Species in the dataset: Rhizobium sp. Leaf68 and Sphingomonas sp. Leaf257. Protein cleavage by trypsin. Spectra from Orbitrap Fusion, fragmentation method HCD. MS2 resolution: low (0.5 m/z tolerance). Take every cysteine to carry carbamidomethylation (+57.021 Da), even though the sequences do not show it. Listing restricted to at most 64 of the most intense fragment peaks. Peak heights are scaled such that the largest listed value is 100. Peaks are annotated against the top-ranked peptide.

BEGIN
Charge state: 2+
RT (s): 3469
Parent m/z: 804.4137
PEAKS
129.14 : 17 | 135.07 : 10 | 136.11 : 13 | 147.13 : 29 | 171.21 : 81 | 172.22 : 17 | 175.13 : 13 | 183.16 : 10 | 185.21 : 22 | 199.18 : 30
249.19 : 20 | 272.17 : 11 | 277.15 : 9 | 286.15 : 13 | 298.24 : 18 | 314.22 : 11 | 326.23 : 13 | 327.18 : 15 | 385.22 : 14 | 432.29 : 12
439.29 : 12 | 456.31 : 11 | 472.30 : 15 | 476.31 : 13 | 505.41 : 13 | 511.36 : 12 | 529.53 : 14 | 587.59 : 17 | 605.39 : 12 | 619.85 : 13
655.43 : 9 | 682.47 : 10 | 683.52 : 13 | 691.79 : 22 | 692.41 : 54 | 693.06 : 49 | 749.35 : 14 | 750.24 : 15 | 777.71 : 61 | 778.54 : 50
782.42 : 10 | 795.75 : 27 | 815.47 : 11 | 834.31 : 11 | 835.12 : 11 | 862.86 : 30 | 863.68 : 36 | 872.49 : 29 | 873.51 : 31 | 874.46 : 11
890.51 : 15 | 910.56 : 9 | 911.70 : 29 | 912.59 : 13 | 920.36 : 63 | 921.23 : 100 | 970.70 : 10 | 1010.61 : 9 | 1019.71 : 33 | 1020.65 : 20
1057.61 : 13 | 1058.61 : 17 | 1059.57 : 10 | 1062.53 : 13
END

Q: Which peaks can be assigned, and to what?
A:
y(7)	777.71
b(10)	1019.71
y(8)-H2O	872.49
b(10) isotope	1020.65
y(4)-H2O	472.30
y(8)	890.51
y(10)	1062.53
y(1)	175.13
b(4)	432.29
y(2)	272.17

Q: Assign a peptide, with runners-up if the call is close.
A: KGFVNGDISTVMSPR
Est. probability: 99%